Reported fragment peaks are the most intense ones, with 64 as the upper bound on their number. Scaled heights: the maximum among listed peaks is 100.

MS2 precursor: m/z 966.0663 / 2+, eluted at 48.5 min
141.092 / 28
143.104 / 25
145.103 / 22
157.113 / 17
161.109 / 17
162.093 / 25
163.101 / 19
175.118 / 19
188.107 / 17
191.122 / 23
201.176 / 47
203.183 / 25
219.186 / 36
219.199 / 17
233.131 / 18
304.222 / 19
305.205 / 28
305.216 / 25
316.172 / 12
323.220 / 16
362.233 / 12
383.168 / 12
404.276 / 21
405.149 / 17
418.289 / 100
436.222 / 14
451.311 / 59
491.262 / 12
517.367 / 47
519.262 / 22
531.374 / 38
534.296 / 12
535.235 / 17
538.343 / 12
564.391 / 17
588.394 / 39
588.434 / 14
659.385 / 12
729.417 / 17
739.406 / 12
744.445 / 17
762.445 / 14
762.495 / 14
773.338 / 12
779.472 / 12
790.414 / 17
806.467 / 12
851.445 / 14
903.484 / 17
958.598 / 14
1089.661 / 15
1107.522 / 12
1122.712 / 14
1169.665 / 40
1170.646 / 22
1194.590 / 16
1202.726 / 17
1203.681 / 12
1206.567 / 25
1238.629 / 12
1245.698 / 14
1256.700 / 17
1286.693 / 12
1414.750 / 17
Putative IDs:
  (+304.21)-LVASSPVMLFMK(+304.21), 0.99
Modified residues: an iTRAQ 8-plex tag on the N-terminus and an iTRAQ 8-plex tag on K12; Formula: C75[13C]14H151N19[15N]2O21S2; Theoretical neutral mass: 1930.1245 Da; Precursor mass error: -3.4 ppm; Explained intensity: 30%; Bond coverage: 8 of 11; Neutral mass: 1930.118 Da; Stretches of unproven order: P6-V7, M8-L9, F10-M11
Assigned peaks:
418.29  b1
451.31  y1
491.26  int. VMLF
517.37  b2
588.39  b3
729.42  y3
744.45  b5-H2O
762.45  b5
958.60  b7
1169.67  y7
1202.73  b9
1256.70  y8
1414.75  y10

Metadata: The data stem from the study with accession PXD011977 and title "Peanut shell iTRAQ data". The biological source of the sample is Arachis hypogaea. Sample conditions: run type: fraction series; material: shell; extract: high-pH reversed-phase peptide fraction; itraq channels: mixed treatment conditions. Digestion protease: trypsin. Mass spectrometer: TripleTOF 5600.